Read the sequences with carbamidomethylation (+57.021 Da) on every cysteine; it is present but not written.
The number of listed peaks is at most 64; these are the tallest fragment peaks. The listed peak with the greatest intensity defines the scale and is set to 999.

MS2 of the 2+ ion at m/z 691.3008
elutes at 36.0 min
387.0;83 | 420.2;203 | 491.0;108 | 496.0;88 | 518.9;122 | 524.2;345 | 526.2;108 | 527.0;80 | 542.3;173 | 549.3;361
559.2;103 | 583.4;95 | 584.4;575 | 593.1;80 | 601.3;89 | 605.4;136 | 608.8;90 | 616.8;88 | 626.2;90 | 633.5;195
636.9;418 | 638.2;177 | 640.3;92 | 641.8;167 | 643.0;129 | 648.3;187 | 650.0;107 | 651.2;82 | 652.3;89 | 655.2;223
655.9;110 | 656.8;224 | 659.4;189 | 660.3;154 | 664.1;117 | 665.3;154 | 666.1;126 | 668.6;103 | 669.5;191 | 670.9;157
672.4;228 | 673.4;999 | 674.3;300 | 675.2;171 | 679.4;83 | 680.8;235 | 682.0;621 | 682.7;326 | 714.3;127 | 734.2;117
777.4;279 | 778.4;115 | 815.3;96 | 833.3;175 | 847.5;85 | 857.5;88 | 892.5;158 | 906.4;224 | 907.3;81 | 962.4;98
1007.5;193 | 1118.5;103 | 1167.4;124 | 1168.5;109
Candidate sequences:
1) VDCTEEVELCK | 99%
PTMs: only the fixed ones
Formula: C55H92N14O23S2
Matched intensity: 32%
Backbone bonds with an ion: 8 of 10
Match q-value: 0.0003
Precursor neutral mass: 1380.587 Da
Peaks accounted for:
420.2  y3
549.3  y4
584.4  y9++
641.8  y10++
648.3  y5
682.0  prec-H2O++
734.2  b6
777.4  y6
778.4  y6 iso1
815.3  b7-H2O
833.3  b7
906.4  y7
907.3  y7 iso1
962.4  b8
1007.5  y8
1167.4  y9
1168.5  y9 iso1

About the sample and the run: Peptides were produced with trypsin as the protease. Fragmentation = CID. Fragment masses are of low resolution, good to about 0.5 m/z.